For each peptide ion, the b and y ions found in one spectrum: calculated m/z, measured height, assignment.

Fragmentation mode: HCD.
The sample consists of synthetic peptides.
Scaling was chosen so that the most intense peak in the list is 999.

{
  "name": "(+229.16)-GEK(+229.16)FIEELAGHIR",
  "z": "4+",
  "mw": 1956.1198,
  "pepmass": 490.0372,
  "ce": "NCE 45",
  "ions": [[175.119, 380, "y1"], [213.135, 160, "y3++"], [241.645, 90, "y4++"], [277.164, 50, "y5++"], [287.192, 50, "b1"], [288.203, 220, "y2"], [387.250, 699, "b3++"], [416.234, 140, "b2"], [425.262, 100, "y3"], [460.784, 999, "b4++"], [482.283, 430, "y4"], [517.326, 420, "b5++"], [553.320, 549, "y5"], [581.847, 529, "b6++"], [646.369, 220, "b7++"], [666.405, 130, "y6"], [773.492, 30, "b3"], [795.447, 60, "y7"], [920.561, 30, "b4"], [924.490, 40, "y8"], [1162.687, 10, "b6"]]
}

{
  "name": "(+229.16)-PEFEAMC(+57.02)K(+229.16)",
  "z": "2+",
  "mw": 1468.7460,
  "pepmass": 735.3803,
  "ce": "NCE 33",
  "ions": [[327.223, 20, "b1"], [376.276, 490, "y1"], [456.266, 999, "b2"], [536.306, 569, "y2"], [603.334, 340, "b3"], [667.347, 490, "y3"], [732.377, 789, "b4"], [738.384, 819, "y4"], [803.414, 470, "b5"], [867.427, 330, "y5"], [934.454, 320, "b6"], [1014.495, 420, "y6"], [1094.485, 130, "b7"], [1143.538, 110, "y7"]]
}

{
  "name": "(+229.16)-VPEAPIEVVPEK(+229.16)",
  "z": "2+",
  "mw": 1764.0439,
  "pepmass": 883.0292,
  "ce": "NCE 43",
  "ions": [[329.239, 999, "b1"], [376.276, 559, "y1"], [426.291, 30, "b2"], [465.279, 20, "y6++"], [505.318, 80, "y2"], [555.334, 290, "b3"], [602.371, 969, "y3"], [626.371, 200, "b4"], [701.440, 160, "y4"], [723.424, 20, "b5"], [800.508, 30, "y5"], [836.508, 20, "b6"], [929.551, 20, "y6"], [965.551, 70, "b7"], [1064.619, 20, "b8"], [1139.687, 20, "y8"], [1163.687, 10, "b9"]]
}

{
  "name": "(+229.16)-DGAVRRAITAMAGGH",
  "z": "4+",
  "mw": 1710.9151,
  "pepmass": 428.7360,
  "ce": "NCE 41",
  "ions": [[156.077, 999, "y1"], [213.098, 170, "y2"], [270.120, 150, "y3"], [295.514, 90, "b6+++"], [319.193, 20, "b7+++"], [341.157, 160, "y4"], [345.197, 160, "b1"], [356.887, 20, "b8+++"], [364.716, 30, "b5++"], [390.570, 120, "b9+++"], [402.219, 80, "b2"], [414.249, 120, "b10+++"], [442.767, 20, "b6++"], [457.929, 130, "b11+++"], [472.197, 60, "y5"], [473.256, 90, "b3"], [478.285, 40, "b7++"], [481.608, 70, "b12+++"], [500.615, 50, "b13+++"], [519.622, 20, "b14+++"], [534.827, 20, "b8++"], [543.234, 20, "y6"], [572.324, 40, "b4"], [585.351, 90, "b9++"], [620.870, 110, "b10++"], [686.390, 60, "b11++"], [728.425, 20, "b5"]]
}

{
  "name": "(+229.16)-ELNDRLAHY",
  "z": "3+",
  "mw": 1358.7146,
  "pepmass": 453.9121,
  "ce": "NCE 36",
  "ions": [[182.081, 200, "y1"], [319.140, 110, "y2"], [330.185, 10, "y5++"], [359.213, 190, "b1"], [390.177, 20, "y3"], [429.238, 999, "b5++"], [472.297, 180, "b2"], [485.780, 340, "b6++"], [503.261, 20, "y4"], [521.298, 569, "b7++"], [586.340, 70, "b3"], [589.828, 100, "b8++"], [701.367, 150, "b4"], [857.468, 30, "b5"], [888.432, 10, "y7"], [970.552, 10, "b6"], [1001.516, 10, "y8"], [1041.589, 30, "b7"]]
}

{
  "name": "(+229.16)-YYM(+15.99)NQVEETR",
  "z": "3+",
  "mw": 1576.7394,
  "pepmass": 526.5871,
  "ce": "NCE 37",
  "ions": [[175.119, 390, "y1"], [276.167, 400, "y2"], [405.209, 200, "y3"], [534.252, 709, "y4"], [556.297, 999, "b2"], [633.320, 639, "y5"], [703.332, 160, "b3"], [761.379, 140, "y6"], [875.422, 260, "y7"]]
}

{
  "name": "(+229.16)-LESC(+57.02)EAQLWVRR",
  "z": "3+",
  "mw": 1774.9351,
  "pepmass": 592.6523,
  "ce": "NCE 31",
  "ions": [[175.119, 949, "y1"], [308.688, 130, "y4++"], [331.220, 60, "y2"], [343.254, 719, "b1"], [365.230, 100, "y5++"], [430.288, 110, "y3"], [464.777, 789, "y7++"], [472.297, 370, "b2"], [559.329, 270, "b3"], [616.368, 180, "y4"], [652.830, 230, "y10++"], [719.360, 440, "b4"], [729.452, 130, "y5"], [801.419, 599, "b11++"], [848.402, 999, "b5"], [919.439, 380, "b6"], [1047.498, 390, "b7"], [1160.582, 130, "b8"]]
}

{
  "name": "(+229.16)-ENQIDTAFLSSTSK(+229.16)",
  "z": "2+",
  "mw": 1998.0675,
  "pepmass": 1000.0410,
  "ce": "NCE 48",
  "ions": [[359.213, 999, "b1"], [376.276, 350, "y1"], [463.308, 290, "y2"], [473.256, 859, "b2"], [564.355, 110, "y3"], [601.314, 809, "b3"], [651.387, 100, "y4"], [714.398, 200, "b4"], [738.419, 120, "y5"], [829.425, 679, "b5"], [851.504, 60, "y6"], [930.473, 180, "b6"], [1001.510, 140, "b7"]]
}

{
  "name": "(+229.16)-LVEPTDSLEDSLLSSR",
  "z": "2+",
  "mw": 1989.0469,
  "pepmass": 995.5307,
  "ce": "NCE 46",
  "ions": [[175.119, 280, "y1"], [262.151, 80, "y2"], [343.254, 999, "b1"], [349.183, 90, "y3"], [442.323, 360, "b2"], [462.267, 60, "y4"], [571.365, 340, "b3"], [575.351, 50, "y5"], [662.383, 380, "y6"], [668.418, 10, "b4"], [769.466, 20, "b5"], [777.410, 50, "y7"], [884.493, 80, "b6"], [906.453, 10, "y8"], [971.525, 60, "b7"], [1106.569, 70, "y10"], [1419.696, 10, "y13"]]
}

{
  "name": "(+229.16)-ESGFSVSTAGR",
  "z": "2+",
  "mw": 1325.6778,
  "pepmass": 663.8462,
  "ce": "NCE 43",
  "ions": [[175.119, 999, "y1"], [232.140, 220, "y2"], [303.178, 250, "y3"], [359.213, 729, "b1"], [404.225, 160, "y4"], [446.245, 250, "b2"], [491.257, 210, "y5"], [503.266, 440, "b3"], [590.326, 100, "y6"], [650.335, 599, "b4"], [677.358, 130, "y7"], [737.367, 889, "b5"], [824.426, 60, "y8"], [836.435, 180, "b6"], [881.448, 110, "y9"], [923.467, 130, "b7"], [968.480, 340, "y10"], [1024.515, 40, "b8"], [1095.552, 10, "b9"]]
}

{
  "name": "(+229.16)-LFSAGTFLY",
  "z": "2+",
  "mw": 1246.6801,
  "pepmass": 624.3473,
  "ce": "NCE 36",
  "ions": [[182.081, 150, "y1"], [295.165, 90, "y2"], [343.254, 110, "b1"], [490.323, 150, "b2"], [577.355, 190, "b3"], [648.392, 240, "b4"], [705.413, 380, "b5"], [806.461, 999, "b6"], [953.529, 350, "b7"], [1066.613, 50, "b8"]]
}

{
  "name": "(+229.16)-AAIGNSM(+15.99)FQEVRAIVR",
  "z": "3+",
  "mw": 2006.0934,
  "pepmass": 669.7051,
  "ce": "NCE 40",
  "ions": [[175.119, 999, "y1"], [274.187, 80, "y2"], [301.207, 370, "b1"], [307.708, 30, "y5++"], [357.243, 370, "y6++"], [372.244, 509, "b2"], [387.271, 70, "y3"], [421.764, 20, "y7++"], [458.309, 220, "y4"], [485.328, 420, "b3"], [485.793, 30, "y8++"], [542.350, 390, "b4"], [559.327, 120, "y9++"], [614.410, 20, "y5"], [656.393, 410, "b5"], [713.478, 60, "y6"], [743.425, 440, "b6"], [775.403, 20, "b12++"], [810.922, 20, "b13++"], [853.954, 20, "y15++"], [867.464, 10, "b14++"], [890.460, 50, "b7"], [916.998, 10, "b15++"], [970.579, 20, "y8"], [1037.529, 10, "b8"], [1117.648, 30, "y9"]]
}

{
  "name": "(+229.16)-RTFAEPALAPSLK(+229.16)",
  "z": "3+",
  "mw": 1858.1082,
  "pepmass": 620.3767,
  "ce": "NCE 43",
  "ions": [[244.163, 30, "b2++"], [317.697, 40, "b3++"], [337.226, 120, "y4++"], [353.216, 110, "b4++"], [376.276, 569, "y1"], [386.271, 60, "b1"], [417.737, 430, "b5++"], [466.264, 999, "b6++"], [489.360, 340, "y2"], [501.782, 639, "b7++"], [558.324, 110, "b8++"], [576.392, 539, "y3"], [593.843, 20, "b9++"], [634.387, 30, "b3"], [673.445, 559, "y4"], [705.424, 50, "b4"], [744.482, 100, "y5"], [834.467, 170, "b5"], [857.566, 10, "y6"], [931.520, 30, "b6"], [1002.557, 160, "b7"], [1115.641, 30, "b8"], [1186.678, 10, "b9"]]
}